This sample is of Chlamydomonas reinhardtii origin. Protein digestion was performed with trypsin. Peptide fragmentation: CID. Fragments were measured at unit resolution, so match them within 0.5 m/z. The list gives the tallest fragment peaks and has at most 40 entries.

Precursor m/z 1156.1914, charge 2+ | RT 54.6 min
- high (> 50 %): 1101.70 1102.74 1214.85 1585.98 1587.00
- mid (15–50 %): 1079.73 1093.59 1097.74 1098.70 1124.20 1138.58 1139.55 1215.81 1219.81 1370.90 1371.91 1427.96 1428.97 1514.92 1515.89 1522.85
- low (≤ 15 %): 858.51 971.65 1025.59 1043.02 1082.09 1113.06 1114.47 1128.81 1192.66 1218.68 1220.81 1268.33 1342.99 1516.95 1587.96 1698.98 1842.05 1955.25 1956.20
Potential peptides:
1. LLGEVTIASGGVLPNIHAVLLPK (confidence 90%)
PTMs: none
Elemental formula: C107H183N27O29
Intensity explained: 70%
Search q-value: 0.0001
Neutral mass: 2310.368 Da
Fragment assignments: y10 at 1101.70 | y16 at 1585.98 | y11 at 1214.85 | y10 isotope at 1102.74 | y16 isotope at 1587.00 | y15 at 1514.92 | y14 at 1427.96 | y15 isotope at 1515.89 | y11 isotope at 1215.81 | y14 isotope at 1428.97 | y13 at 1370.90 | b12-H2O at 1079.73 | b12 at 1097.74 | y13 isotope at 1371.91 | b12 isotope at 1098.70 | b13-H2O at 1192.66 | b20 isotope at 1956.20 | b19 at 1842.05 | b20 at 1955.25 | y17 at 1698.98